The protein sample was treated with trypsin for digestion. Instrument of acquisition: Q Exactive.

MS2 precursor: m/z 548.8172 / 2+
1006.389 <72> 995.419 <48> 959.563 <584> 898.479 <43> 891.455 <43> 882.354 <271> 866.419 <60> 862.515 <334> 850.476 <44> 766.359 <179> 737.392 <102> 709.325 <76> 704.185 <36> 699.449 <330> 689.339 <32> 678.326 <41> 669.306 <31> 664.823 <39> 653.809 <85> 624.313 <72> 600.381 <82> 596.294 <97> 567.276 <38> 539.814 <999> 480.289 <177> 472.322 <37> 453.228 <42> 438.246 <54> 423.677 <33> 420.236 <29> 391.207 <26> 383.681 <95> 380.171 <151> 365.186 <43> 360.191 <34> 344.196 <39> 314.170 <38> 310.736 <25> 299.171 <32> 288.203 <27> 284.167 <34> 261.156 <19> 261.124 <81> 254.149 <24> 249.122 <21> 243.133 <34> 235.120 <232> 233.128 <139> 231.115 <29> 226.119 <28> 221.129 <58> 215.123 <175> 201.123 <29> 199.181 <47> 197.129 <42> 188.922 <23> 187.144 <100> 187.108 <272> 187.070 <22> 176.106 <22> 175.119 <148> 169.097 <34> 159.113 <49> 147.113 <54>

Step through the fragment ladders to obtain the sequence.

The precursor, m/z 548.8172 with charge state 2+, has neutral mass 1095.620 Da.

y ladder, starting at 19.018 for water plus a proton, read from the C-terminus:
y1 175.119: +156.101 = R
y2 288.203: +113.084 = L/I
y4 472.322: +184.119 = tentatively A + L/I, order unknown
y5 600.381: +128.059 = Q
y6 699.449: +99.068 = V
y7 862.515: +163.066 = Y
y8 959.563: +97.048 = P
Last y ion to MH+: 137.06 = H

Reading, N- to C-terminus: HPYVQ[184.119 Da]LR (unresolved stretches are given as masses). L stands for leucine or isoleucine, which have the same mass.

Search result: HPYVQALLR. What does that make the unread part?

- AL: calculated 184.121, observed 184.119
Peptide mass: 1095.619 Da (calculated).

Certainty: very strong, 99%
Fragment matches: 539.814 = parent-H2O^2+, 959.563 = y8, 862.515 = y7, 699.449 = y6, 235.120 = b2, 480.289 = y8^2+, 380.171 = b3-H2O, 175.119 = y1, 233.128 = internal-PY-CO, 600.381 = y5, 261.124 = internal-PY, 678.326 = b6-H2O, 472.322 = y4, 360.191 = internal-PYV, 299.171 = internal-VQA, 288.203 = y2